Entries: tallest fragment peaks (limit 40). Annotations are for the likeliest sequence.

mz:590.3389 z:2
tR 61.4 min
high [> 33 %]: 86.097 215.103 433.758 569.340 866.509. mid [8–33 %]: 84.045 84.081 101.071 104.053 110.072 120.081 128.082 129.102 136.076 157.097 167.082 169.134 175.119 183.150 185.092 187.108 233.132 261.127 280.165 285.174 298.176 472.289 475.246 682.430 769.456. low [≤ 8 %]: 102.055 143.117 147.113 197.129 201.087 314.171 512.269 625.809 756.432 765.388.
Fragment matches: y8 at 866.509 | y5 at 569.340 | imm. L/I at 86.097 | y8(2+) at 433.758 | b2 at 215.103 | y7 at 769.456 | internal PS at 185.092 | internal PSL-H2O at 280.165 | y1 at 175.119 | internal VP-CO at 169.134 | y5(2+) at 285.174 | internal PS-H2O at 167.082 | internal PSL at 298.176 | y6 at 682.430 | a2 at 187.108 | y4 at 472.289 | internal PS-CO at 157.097 | b3 at 314.171 | internal VP at 197.129
Best match: VDVPSLPPISR
Chance of being right: 0.99
Formula: C53H90N14O16
Calculated monoisotopic mass: 1178.6659 Da
Explained intensity: 69%
Bond coverage: 7 of 10
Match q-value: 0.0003
Precursor neutral mass: 1178.663 Da
Residues whose order the peaks leave open: V1-D2, P8-S10

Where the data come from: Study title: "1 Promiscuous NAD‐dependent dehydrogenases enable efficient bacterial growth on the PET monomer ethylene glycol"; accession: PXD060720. This sample is of Paracoccus denitrificans SD1 origin. Recorded for this sample: material: cells. Proteins were subjected to digestion with trypsin. Fragmentation: HCD; instrument: Orbitrap Exploris 480.